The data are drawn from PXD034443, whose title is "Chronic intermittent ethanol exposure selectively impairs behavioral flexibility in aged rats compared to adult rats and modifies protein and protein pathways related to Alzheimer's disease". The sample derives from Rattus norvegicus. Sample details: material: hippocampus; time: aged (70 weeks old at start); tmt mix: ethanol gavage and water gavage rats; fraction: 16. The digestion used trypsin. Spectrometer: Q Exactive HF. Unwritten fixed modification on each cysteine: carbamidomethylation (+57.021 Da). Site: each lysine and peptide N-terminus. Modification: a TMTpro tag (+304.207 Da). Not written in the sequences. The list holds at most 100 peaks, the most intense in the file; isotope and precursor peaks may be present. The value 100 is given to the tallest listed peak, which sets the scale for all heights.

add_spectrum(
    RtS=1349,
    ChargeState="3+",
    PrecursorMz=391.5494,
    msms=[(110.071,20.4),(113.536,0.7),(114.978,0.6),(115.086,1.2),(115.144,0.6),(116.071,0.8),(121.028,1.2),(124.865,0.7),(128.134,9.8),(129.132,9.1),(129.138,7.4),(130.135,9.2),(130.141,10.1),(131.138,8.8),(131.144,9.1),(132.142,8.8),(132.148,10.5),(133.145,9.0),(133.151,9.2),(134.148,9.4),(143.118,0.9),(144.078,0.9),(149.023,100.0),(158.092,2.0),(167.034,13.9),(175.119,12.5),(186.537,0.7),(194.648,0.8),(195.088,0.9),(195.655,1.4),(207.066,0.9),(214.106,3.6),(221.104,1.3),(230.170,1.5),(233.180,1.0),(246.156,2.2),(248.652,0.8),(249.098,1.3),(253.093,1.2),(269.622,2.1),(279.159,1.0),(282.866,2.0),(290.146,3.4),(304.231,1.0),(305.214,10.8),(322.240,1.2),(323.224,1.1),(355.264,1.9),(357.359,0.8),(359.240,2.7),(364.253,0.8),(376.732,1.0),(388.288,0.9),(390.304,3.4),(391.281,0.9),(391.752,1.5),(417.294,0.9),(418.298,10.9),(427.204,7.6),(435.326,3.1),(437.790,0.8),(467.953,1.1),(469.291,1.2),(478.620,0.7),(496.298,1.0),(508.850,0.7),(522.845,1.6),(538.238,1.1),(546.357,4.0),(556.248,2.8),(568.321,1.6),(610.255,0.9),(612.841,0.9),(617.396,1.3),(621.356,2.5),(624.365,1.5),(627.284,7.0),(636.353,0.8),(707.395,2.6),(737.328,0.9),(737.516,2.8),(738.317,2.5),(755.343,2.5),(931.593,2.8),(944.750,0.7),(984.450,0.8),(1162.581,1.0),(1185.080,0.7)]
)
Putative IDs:
1. LQAEHDR [99%]
Theoretical neutral mass: 1171.6270 Da
Precursor error: -0.6 ppm
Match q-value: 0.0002
Residues whose order the peaks leave open: none
Ion assignments:
imm(H): 110.071
reporter ion: 128.134
reporter ion: 129.132
reporter ion: 129.138
reporter ion: 130.135
reporter ion: 130.141
reporter ion: 131.138
reporter ion: 131.144
reporter ion: 132.142
reporter ion: 132.148
reporter ion: 133.145
reporter ion: 133.151
reporter ion: 134.148
y1-NH3: 158.092
y1: 175.119
y3++: 214.106
y4-H2O++: 269.622
y2: 290.146
whole tag: 305.214
b1: 418.298
y3: 427.204
y4-H2O: 538.238
b2: 546.357
y4: 556.248
y5-NH3: 610.255
b3: 617.396
y5: 627.284
y6-H2O: 737.328
y6-NH3: 738.317
y6: 755.343